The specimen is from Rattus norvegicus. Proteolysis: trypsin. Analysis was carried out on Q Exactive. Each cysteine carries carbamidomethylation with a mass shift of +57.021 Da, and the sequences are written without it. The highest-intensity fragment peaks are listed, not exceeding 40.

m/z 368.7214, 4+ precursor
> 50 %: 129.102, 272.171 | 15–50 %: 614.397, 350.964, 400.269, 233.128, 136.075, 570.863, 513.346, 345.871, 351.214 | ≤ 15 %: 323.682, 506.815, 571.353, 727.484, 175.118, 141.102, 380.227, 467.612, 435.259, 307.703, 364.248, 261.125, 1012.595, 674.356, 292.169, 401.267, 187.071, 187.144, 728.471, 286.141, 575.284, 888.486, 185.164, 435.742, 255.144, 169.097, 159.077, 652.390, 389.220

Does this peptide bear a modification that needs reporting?
No reportable modification.

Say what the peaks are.
272.171 y2
614.397 y5
350.964 y12++++
400.269 y3
233.128 internal-PY-CO
136.075 Imm-Y
570.863 y10++
513.346 y4
351.214 y12++++ isotope
506.815 y9++
727.484 y6
175.118 y1
141.102 a2
467.612 y12+++
435.259 y11+++
307.703 y5++
364.248 y6++
261.125 internal-PY
1012.595 y9
187.071 internal-GE
286.141 internal-GEV
575.284 internal-PYKGE
255.144 y2-NH3
169.097 b2
159.077 internal-GE-CO
652.390 y11++
389.220 internal-PYK

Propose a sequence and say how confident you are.
APYKGEVITLKPR
Confidence in the match: 99%